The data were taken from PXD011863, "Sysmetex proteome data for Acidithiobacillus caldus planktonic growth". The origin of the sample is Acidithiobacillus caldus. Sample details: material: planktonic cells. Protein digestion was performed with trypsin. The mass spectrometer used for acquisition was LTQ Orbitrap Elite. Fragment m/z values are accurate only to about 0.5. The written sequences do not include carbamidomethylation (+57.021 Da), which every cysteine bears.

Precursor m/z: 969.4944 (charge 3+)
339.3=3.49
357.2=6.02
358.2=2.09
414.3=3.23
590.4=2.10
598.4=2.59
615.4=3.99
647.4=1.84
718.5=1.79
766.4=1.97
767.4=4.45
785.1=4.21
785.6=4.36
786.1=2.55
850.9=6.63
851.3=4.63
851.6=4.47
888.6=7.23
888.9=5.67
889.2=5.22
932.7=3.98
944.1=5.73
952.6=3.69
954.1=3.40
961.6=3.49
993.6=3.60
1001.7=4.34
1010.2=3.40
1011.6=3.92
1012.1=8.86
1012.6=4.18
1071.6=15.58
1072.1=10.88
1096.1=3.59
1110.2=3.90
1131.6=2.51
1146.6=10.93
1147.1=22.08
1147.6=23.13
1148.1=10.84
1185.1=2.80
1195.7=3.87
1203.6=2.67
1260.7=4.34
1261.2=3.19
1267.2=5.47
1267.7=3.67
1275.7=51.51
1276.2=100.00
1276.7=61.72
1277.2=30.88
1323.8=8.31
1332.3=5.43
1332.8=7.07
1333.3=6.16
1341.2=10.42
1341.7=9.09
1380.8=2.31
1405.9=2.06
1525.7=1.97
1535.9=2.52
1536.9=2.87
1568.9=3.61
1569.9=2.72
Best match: DKIPSFSFVTSEPYIGHLGIQGVGDSR
Confidence: highly likely
Lower-ranked matches: -
Molecular formula: C131H200N34O41
Calculated monoisotopic mass: 2905.4610 Da
Precursor error: +0.1 ppm
Protein match: Sulfide-quinone reductase (BAE27_14210, A0A1E7YUC4)
Species: Acidithiobacillus caldus
Interpreted peaks:
339.3=3.49 [b3-H2O]
357.2=6.02 [b3]
358.2=2.09 [b3 13C]
414.3=3.23 [none]
590.4=2.10 [y6]
598.4=2.59 [y12++]
615.4=3.99 [none]
647.4=1.84 [none]
718.5=1.79 [y7]
766.4=1.97 [none]
767.4=4.45 [none]
785.1=4.21 [y15++]
785.6=4.36 [none]
786.1=2.55 [none]
850.9=6.63 [none]
851.3=4.63 [none]
851.6=4.47 [none]
888.6=7.23 [y9]
888.9=5.67 [none]
889.2=5.22 [none]
932.7=3.98 [none]
944.1=5.73 [none]
952.6=3.69 [none]
954.1=3.40 [none]
961.6=3.49 [none]
993.6=3.60 [none]
1001.7=4.34 [y10]
1010.2=3.40 [b18++]
1011.6=3.92 [none]
1012.1=8.86 [none]
1012.6=4.18 [none]
1071.6=15.58 [none]
1072.1=10.88 [none]
1096.1=3.59 [none]
1110.2=3.90 [y21++]
1131.6=2.51 [none]
1146.6=10.93 [none]
1147.1=22.08 [none]
1147.6=23.13 [none]
1148.1=10.84 [none]
1185.1=2.80 [none]
1195.7=3.87 [y12]
1203.6=2.67 [none]
1260.7=4.34 [none]
1261.2=3.19 [none]
1267.2=5.47 [none]
1267.7=3.67 [none]
1275.7=51.51 [y24++]
1276.2=100.00 [none]
1276.7=61.72 [none]
1277.2=30.88 [none]
1323.8=8.31 [none]
1332.3=5.43 [y25++]
1332.8=7.07 [none]
1333.3=6.16 [none]
1341.2=10.42 [none]
1341.7=9.09 [none]
1380.8=2.31 [none]
1405.9=2.06 [none]
1525.7=1.97 [none]
1535.9=2.52 [none]
1536.9=2.87 [none]
1568.9=3.61 [y15]
1569.9=2.72 [y15 13C]